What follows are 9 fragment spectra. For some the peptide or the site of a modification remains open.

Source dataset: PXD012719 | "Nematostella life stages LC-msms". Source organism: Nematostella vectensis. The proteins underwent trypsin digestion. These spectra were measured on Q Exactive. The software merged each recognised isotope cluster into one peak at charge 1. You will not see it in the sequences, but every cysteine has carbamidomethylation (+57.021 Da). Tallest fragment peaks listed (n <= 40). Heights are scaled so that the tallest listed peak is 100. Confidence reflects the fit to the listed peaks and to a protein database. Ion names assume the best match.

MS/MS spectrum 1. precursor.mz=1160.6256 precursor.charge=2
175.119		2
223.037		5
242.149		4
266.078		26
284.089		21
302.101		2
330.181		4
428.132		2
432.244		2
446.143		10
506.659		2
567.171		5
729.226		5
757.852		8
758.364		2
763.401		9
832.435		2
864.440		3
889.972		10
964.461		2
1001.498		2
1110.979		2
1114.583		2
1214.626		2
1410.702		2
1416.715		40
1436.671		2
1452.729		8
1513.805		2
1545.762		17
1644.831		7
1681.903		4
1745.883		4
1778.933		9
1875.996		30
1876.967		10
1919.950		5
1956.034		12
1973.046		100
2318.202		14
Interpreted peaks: 763.401 -> y_6 | 864.440 -> y_7 | 1001.498 -> y_8 | 1114.583 -> y_9 | 1681.903 -> y_15 | 1778.933 -> y_16 | 889.972 -> y_16²⁺ | 1875.996 -> y_17 | 1973.046 -> y_18 | 832.435 -> y_15-H2O²⁺ | 1956.034 -> y_18-NH3 | 330.181 -> b_3-H2O
Peptide candidates:
1. LSFPPPPSNGLVLHTPENLYK, 90%

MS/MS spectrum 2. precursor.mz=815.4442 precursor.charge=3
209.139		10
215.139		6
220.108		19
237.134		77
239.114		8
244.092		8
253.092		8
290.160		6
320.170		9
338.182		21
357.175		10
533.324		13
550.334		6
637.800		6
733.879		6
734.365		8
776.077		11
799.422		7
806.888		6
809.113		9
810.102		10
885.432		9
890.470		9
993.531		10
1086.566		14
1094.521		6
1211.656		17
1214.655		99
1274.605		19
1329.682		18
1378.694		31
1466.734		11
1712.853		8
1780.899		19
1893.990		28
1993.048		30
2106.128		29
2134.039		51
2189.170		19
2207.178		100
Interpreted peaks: 533.324 -> y_4 | 890.470 -> y_7 | 1214.655 -> y_10 | 1329.682 -> y_11 | 1466.734 -> y_12 | 733.879 -> y_12²⁺ | 1780.899 -> y_15 | 1893.990 -> y_16 | 1993.048 -> y_17 | 2106.128 -> y_18 | 2207.178 -> y_19 | 237.134 -> b_2 | 338.182 -> b_3 | 550.334 -> b_5 | 2189.170 -> y_19-H2O | 320.170 -> b_3-H2O | 1211.656 -> b_11-H2O | 209.139 -> a_2 | 809.113 -> prec-H2O³⁺ | 215.139 -> int. TI | 239.114 -> int. HT | 253.092 -> int. HD | 357.175 -> int. NIE
Peptide candidates:
1. VHTIVISVQHDPNIELDVMRK via the M+1 peak, 99%

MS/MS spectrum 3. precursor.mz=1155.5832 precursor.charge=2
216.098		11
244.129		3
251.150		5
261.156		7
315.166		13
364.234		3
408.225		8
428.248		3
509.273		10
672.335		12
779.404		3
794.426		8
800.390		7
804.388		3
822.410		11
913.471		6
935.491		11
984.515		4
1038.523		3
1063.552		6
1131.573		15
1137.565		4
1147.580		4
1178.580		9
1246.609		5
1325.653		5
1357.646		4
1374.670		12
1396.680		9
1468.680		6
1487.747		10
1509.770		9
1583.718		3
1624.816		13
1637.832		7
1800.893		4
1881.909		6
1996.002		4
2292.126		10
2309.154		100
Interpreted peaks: 261.156 -> y_2 | 408.225 -> y_3 | 509.273 -> y_4 | 672.335 -> y_5 | 800.390 -> y_6 | 913.471 -> y_7 | 984.515 -> y_8 | 1131.573 -> y_9 | 1246.609 -> y_10 | 1374.670 -> y_11 | 1487.747 -> y_12 | 1624.816 -> y_13 | 1881.909 -> y_15 | 216.098 -> b_2 | 315.166 -> b_3 | 428.248 -> b_4 | 822.410 -> b_7 | 935.491 -> b_8 | 1063.552 -> b_9 | 1178.580 -> b_10 | 1325.653 -> b_11 | 1396.680 -> b_12 | 1509.770 -> b_13 | 1637.832 -> b_14 | 1800.893 -> b_15 | 244.129 -> y_2-NH3 | 1357.646 -> y_11-NH3 | 1038.523 -> y_17-H2O²⁺ | 2309.154 -> prec | 251.150 -> int. HI
Peptide candidates:
1. TNVIEQHIQDFALQYTFNK via the M+1 peak, 99%

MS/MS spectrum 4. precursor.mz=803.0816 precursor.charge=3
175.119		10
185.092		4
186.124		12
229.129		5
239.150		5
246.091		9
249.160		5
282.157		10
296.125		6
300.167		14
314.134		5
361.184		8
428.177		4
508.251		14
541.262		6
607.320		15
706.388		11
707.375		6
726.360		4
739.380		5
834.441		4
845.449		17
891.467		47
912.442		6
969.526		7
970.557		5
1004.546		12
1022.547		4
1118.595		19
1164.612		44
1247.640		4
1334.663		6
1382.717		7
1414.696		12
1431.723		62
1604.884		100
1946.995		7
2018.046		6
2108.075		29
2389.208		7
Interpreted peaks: 739.380 -> y_7 | 1164.612 -> y_11 | 1382.717 -> y_13 | 2108.075 -> y_20 | 229.129 -> b_2 | 300.167 -> b_3 | 912.442 -> b_9 | 282.157 -> b_3-H2O | 508.251 -> b_5-H2O
Peptide candidates:
1. (carb)-GKAPEIGSEIAFPSLQHAAQANK, 35%

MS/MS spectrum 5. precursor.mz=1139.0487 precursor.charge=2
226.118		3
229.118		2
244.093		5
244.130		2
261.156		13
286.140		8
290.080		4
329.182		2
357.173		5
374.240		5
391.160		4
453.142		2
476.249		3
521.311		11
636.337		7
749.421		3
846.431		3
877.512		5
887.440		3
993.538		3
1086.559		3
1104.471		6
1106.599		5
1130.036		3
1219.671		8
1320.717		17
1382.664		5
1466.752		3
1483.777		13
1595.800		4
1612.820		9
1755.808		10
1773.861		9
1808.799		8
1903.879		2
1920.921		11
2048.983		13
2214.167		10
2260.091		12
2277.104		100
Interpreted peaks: 261.156 -> y_2 | 374.240 -> y_3 | 521.311 -> y_4 | 636.337 -> y_5 | 749.421 -> y_6 | 877.512 -> y_7 | 1106.599 -> y_9 | 1219.671 -> y_10 | 1320.717 -> y_11 | 1483.777 -> y_12 | 1612.820 -> y_13 | 229.118 -> b_2 | 286.140 -> b_3 | 357.173 -> b_4 | 1755.808 -> b_15 | 244.130 -> y_2-NH3 | 1466.752 -> y_12-NH3 | 1595.800 -> y_13-NH3 | 329.182 -> a_4 | 1130.036 -> prec-NH3²⁺ | 244.093 -> int. DGA | 391.160 -> int. DGAF | 453.142 -> int. CEY
Peptide candidates:
1. LDGAFCEYTLNDKLDFLNK via the M+1 peak, 99%

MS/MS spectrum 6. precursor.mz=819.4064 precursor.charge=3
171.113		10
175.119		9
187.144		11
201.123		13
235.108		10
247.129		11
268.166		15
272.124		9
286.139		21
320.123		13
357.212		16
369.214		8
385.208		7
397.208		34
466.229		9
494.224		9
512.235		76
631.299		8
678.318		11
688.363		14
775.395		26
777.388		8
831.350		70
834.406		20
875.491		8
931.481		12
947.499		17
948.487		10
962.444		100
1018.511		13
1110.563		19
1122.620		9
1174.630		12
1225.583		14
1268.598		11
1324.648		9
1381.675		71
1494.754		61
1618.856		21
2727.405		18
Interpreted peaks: 247.129 -> y_2 | 962.444 -> y_9 | 171.113 -> b_2 | 286.139 -> b_3 | 385.208 -> b_4 | 1110.563 -> b_11 | 1225.583 -> b_12 | 1324.648 -> b_13 | 1381.675 -> b_14 | 1494.754 -> b_15 | 357.212 -> a_4 | 268.166 -> int. GIP | 272.124 -> int. GDV | 320.123 -> int. DFG | 397.208 -> int. PGLE | 512.235 -> int. PGLED
Peptide candidates:
1. IGDVYPVGHTADVGIPGLEDFGDL, 90%

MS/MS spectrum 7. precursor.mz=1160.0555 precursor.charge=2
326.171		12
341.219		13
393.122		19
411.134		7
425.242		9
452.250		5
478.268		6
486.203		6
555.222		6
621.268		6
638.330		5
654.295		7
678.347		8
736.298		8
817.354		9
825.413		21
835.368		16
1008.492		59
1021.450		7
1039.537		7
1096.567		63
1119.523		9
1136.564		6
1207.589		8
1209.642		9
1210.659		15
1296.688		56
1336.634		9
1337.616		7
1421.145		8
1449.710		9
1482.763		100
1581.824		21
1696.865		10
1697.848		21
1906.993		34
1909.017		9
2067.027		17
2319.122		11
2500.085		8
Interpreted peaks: 478.268 -> y_4 | 678.347 -> y_6 | 825.413 -> y_7 | 1039.537 -> y_9 | 1096.567 -> y_10 | 1209.642 -> y_11 | 1296.688 -> y_12 | 1482.763 -> y_13 | 1581.824 -> y_14 | 1696.865 -> y_15 | 1906.993 -> y_17 | 2067.027 -> y_18 | 411.134 -> b_3 | 621.268 -> b_5 | 736.298 -> b_6 | 835.368 -> b_7 | 1021.450 -> b_8 | 393.122 -> b_3-H2O | 817.354 -> b_7-H2O | 326.171 -> int. PID | 425.242 -> int. PIDV | 486.203 -> int. CPID
Peptide candidates:
1. YSCPIDVWSIGTIFAEMVTK via the M+2 peak, 90%

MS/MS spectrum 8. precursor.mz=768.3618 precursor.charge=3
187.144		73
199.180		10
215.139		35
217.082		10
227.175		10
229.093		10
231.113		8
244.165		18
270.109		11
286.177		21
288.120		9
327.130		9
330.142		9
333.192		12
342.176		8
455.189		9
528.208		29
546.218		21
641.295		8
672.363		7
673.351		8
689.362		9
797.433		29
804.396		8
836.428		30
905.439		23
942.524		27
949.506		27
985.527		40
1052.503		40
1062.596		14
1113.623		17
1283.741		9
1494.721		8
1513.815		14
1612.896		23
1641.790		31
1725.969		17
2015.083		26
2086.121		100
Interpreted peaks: 797.433 -> y_6 | 229.093 -> b_2 | 342.176 -> b_3
Peptide candidates:
1. NNIVEIM(ox)DPADN(deam)YPLPWER, 15%
2. PTGVNGTM(ox)STSTCRYSWRPK via the M+1 peak, 10%

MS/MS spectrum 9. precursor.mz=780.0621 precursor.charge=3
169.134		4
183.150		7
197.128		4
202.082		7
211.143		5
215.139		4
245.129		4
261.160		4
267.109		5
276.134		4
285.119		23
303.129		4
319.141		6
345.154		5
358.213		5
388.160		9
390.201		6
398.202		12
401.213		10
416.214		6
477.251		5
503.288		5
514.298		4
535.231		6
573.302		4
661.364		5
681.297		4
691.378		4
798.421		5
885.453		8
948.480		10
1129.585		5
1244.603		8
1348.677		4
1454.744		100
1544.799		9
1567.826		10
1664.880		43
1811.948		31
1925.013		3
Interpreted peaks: 477.251 -> y_4 | 691.378 -> y_6 | 948.480 -> y_9 | 1348.677 -> y_13 | 1544.799 -> y_15 | 319.141 -> b_2 | 681.297 -> b_6 | 573.302 -> y_5-NH3 | 388.160 -> b_3-H2O | 535.231 -> b_4-H2O
Peptide candidates:
1. (carb)-FQSFAGLPVTGEIDAATIAQMK, 40%